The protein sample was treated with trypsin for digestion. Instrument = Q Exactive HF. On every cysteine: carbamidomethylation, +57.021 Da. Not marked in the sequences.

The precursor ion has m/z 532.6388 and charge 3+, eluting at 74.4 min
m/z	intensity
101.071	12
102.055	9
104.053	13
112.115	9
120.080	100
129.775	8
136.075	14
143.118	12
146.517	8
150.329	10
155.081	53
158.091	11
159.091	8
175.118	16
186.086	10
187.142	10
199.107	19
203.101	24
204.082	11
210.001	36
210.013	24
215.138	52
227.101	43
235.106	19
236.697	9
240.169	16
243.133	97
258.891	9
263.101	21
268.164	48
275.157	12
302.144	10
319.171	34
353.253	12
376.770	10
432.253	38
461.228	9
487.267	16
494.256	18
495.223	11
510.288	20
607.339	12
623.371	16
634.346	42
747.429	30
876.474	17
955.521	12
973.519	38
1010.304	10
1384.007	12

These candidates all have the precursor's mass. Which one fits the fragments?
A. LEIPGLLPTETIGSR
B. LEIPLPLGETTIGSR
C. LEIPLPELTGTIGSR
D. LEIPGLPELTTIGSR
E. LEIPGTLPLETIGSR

LEIPGLPELTTIGSR (D).

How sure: very strong
Peak identities:
m/z 102.055: Imm-E
m/z 155.081: int(PG)
m/z 158.091: y1-NH3
m/z 175.118: y1
m/z 199.107: int(PE-CO)
m/z 203.101: int(TT)
m/z 215.138: a2
m/z 227.101: int(PE)
m/z 243.133: b2
m/z 268.164: int(IPG)
m/z 302.144: y3-NH3
m/z 319.171: y3
m/z 432.253: y4
m/z 487.267: y9^2
m/z 494.256: int(PGLPE)
m/z 510.288: b5
m/z 607.339: int(PGLPEL)
m/z 623.371: b6
m/z 634.346: y6
m/z 747.429: y7
m/z 876.474: y8
m/z 955.521: y9-H2O
m/z 973.519: y9